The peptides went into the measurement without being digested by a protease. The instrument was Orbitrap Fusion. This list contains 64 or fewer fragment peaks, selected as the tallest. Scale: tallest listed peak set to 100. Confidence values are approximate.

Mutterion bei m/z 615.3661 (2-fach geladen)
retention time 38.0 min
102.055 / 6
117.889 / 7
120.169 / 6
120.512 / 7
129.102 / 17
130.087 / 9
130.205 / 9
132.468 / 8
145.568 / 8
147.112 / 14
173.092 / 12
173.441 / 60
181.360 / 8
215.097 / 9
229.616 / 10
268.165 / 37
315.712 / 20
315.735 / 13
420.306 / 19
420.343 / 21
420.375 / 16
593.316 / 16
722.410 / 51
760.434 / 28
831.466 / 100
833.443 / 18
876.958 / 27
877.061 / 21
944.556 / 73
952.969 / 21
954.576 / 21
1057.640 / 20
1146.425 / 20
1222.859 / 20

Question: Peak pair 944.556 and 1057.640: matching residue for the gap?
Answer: The spacing of 113.084 matches leucine or isoleucine (L/I), whose residue mass is 113.084.

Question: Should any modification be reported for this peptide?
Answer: No.

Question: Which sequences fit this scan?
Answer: ATLLANRLTEK 99%

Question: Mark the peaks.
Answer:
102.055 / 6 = imm(E)
117.889 / 7 = ?
120.169 / 6 = ?
120.512 / 7 = ?
129.102 / 17 = y1-H2O
130.087 / 9 = y1-NH3
130.205 / 9 = ?
132.468 / 8 = ?
145.568 / 8 = ?
147.112 / 14 = y1
173.092 / 12 = b2
173.441 / 60 = ?
181.360 / 8 = ?
215.097 / 9 = ?
229.616 / 10 = ?
268.165 / 37 = b3-H2O
315.712 / 20 = ?
315.735 / 13 = ?
420.306 / 19 = ?
420.343 / 21 = ?
420.375 / 16 = ?
593.316 / 16 = ?
722.410 / 51 = ?
760.434 / 28 = y6
831.466 / 100 = y7
833.443 / 18 = ?
876.958 / 27 = ?
877.061 / 21 = ?
944.556 / 73 = y8
952.969 / 21 = ?
954.576 / 21 = b9
1057.640 / 20 = y9
1146.425 / 20 = ?
1222.859 / 20 = ?